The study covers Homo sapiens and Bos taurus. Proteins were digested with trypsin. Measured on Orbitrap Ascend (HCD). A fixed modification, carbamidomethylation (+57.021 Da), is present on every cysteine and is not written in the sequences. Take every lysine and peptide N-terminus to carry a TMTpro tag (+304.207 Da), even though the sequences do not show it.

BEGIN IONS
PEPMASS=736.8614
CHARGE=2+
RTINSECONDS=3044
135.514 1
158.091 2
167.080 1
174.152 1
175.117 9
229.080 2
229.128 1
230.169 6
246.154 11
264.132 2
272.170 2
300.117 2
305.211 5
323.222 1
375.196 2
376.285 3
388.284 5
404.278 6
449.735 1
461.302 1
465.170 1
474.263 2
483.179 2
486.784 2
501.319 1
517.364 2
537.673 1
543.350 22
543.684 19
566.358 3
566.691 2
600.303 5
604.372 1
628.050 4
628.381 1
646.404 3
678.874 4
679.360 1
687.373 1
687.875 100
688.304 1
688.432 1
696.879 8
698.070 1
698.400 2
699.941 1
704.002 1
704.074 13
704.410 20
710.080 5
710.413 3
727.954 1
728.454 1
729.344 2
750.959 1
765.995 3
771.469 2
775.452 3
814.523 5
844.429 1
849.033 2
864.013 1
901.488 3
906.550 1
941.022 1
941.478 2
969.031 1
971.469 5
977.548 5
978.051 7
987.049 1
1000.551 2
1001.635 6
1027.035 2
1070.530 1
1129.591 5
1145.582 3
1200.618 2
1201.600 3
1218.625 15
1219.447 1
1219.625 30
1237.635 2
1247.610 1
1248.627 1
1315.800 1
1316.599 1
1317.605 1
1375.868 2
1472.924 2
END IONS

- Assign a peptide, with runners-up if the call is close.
  VLEEGS(ph)VEAR, probability 99%

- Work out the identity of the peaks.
  158.091 [y1-NH3], 175.117 [y1], 229.128 [y2-NH3], 246.154 [y2], 305.211 [whole tag], 375.196 [y3], 376.285 [a1], 404.278 [b1], 474.263 [y4], 517.364 [b2], 600.303 [y6-H3PO4], 646.404 [b3], 687.875 [p-H3PO4 2+], 729.344 [y7-H3PO4], 775.452 [b4], 901.488 [b6-H3PO4], 971.469 [y9-H3PO4], 1000.551 [b7-H3PO4], 1129.591 [b8-H3PO4]

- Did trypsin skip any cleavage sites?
  No site was missed.